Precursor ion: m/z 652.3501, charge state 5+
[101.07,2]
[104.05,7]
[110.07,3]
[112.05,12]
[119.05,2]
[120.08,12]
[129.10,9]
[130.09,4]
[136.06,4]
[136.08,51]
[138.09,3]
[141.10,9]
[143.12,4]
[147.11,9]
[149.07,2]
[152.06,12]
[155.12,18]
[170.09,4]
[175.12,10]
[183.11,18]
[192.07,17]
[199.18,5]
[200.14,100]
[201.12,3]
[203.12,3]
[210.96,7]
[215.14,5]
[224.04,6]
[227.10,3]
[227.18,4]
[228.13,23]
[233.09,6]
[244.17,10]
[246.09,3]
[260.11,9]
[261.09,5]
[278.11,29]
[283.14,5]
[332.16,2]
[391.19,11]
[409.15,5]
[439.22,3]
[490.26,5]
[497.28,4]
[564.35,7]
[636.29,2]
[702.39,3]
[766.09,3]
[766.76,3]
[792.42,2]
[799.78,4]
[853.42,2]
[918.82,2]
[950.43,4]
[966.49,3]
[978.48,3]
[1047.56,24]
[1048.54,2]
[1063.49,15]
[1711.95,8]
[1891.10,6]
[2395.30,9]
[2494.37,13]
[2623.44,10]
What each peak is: 175.12 (y1 +R), 564.35 (y4 +LIY), 1047.56 (y8), 766.09 (y19^3), 2395.30 (y20 +V), 2494.37 (y21 +V), 228.13 (b2 +NI), 391.19 (b3 +Y), 636.29 (b5 +NM), 200.14 (a2), 183.11 (internal VT-H2O), 199.18 (internal LI-CO), 201.12 (internal VT), 215.14 (internal TI), 227.18 (internal LI), 246.09 (internal NM), 260.11 (internal MQ), 278.11 (internal YN), 409.15 (internal YNM), 101.07 (imm Q), 104.05 (imm M), 136.08 (imm Y)
Sequences that fit: {"NIYNMQVVTIPTNRPVVRDDRPDLIYR": "fairly confident"}
Mods: none; Chemical formula: C143H233N43O42S; Matched intensity: 58%; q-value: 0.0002; Measured neutral mass: 3256.714 Da; Order not fixed by the main ion series: N1-I2, N4-M5, T9-D19, D20-D23, L24-Y26

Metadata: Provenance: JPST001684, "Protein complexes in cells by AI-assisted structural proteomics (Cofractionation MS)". Organism(s): Bacillus subtilis subsp. subtilis str. 168. Sample conditions: strain: 168. Protein cleavage by trypsin. The instrument was Q Exactive.